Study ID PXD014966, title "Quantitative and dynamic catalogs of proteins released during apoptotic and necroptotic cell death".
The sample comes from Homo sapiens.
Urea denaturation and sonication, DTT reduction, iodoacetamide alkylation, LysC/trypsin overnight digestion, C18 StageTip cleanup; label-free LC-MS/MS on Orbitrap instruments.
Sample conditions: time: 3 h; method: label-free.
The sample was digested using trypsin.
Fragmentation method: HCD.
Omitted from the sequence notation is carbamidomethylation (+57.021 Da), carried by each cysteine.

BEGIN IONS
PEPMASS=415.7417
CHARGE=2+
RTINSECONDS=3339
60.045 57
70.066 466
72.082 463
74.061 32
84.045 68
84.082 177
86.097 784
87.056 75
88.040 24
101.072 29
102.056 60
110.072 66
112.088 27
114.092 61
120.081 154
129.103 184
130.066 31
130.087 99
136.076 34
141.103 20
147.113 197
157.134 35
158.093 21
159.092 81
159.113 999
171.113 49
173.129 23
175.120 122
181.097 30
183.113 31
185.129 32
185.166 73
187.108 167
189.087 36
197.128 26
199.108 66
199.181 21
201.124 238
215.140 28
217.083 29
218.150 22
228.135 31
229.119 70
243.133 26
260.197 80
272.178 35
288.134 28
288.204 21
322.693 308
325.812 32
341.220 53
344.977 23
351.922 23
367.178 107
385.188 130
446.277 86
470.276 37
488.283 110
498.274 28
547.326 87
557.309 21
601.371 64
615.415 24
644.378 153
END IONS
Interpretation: SVPTWLK
Estimated confidence: firm
Could also be: none found
Modifications: none
Molecular formula: C40H63N9O10
Monoisotopic mass: 829.4698 Da
Explained intensity: 72%
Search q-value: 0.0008
Protein match: Small ribosomal subunit protein uS15 (RPS13, P62277)
Location: 21-27
Protein's organism: Homo sapiens
Peak assignments: 60.045 = a1, 70.066 = P immonium, 72.082 = V immonium, 74.061 = T immonium, 84.082 = K-NH3 immonium, 86.097 = L/I immonium, 129.103 = y1-H2O, 130.087 = y1-NH3, 147.113 = y1, 159.092 = W immonium, 159.113 = a2, 171.113 = internal PT-CO, 181.097 = internal PT-H2O, 187.108 = b2, 197.128 = internal VP, 199.108 = internal PT, 260.197 = y2, 288.134 = internal TW, 322.693 = y5(2+), 367.178 = internal PTW-H2O, 385.188 = internal PTW, 446.277 = y3, 498.274 = internal PTWL, 547.326 = y4, 644.378 = y5